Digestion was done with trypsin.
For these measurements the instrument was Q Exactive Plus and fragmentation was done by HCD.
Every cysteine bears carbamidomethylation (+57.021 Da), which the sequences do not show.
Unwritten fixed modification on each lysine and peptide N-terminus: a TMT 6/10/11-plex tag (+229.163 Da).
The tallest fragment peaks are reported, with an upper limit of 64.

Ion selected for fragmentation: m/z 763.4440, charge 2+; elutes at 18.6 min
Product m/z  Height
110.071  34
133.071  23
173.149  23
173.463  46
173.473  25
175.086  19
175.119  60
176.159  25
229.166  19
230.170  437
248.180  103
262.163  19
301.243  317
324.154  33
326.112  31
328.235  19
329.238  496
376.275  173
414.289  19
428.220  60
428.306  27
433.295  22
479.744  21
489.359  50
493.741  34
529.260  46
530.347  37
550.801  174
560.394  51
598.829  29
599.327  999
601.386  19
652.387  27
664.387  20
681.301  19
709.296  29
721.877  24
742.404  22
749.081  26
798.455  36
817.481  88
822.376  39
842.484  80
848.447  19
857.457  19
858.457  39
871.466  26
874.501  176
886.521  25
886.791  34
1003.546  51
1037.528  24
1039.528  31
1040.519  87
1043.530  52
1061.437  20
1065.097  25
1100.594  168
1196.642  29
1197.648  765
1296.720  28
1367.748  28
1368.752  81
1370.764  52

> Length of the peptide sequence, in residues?
10 residues.

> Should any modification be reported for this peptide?
No modifications to list.

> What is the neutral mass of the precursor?
Neutral mass: 1524.873 Da; formula: (m/z − 1.00728) × 2.

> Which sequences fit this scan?
VPPEGPCALK
Confidence in the match: 0.99

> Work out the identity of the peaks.
intact tag: 230.170
a1: 301.243
int PPE: 324.154
b1: 329.238
y1: 376.275
y2: 489.359
y8++: 550.801
y3: 560.394
y9++: 599.327
b4: 652.387
y5: 817.481
y6: 874.501
y7: 1003.546
b8: 1037.528
y8: 1100.594
y9: 1197.648